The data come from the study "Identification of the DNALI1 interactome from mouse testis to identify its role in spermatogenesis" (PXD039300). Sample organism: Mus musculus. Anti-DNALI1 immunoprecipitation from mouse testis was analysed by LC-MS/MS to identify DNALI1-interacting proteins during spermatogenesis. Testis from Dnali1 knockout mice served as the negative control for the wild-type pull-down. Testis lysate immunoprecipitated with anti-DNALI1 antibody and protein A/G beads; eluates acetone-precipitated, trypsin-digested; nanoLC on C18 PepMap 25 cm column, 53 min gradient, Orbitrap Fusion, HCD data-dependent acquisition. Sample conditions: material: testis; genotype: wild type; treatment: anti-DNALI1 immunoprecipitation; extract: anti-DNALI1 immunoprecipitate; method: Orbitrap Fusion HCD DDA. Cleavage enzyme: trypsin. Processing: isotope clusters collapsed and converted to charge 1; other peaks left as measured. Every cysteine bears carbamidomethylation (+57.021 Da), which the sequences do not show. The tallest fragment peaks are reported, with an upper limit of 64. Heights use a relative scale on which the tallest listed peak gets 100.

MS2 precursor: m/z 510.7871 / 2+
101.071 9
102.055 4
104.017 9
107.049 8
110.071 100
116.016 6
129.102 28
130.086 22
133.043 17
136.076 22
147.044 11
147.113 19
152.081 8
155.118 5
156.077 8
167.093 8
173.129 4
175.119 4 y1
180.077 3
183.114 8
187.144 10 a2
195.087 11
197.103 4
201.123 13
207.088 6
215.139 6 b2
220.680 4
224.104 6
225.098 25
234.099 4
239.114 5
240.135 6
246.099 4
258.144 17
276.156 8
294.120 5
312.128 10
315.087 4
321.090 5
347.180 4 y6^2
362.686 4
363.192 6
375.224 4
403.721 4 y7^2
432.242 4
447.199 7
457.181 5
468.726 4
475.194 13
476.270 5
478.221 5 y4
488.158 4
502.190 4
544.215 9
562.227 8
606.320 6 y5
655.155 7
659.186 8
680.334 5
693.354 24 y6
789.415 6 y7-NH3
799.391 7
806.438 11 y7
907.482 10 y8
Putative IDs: {"LTISKDTSR": 0.99}
Modifications: none
Molecular formula: C42H77N13O16
Mass error: -1.4 ppm
Backbone bonds with an ion: 6 of 8
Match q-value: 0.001
Order not shown by the fragments: D6-S8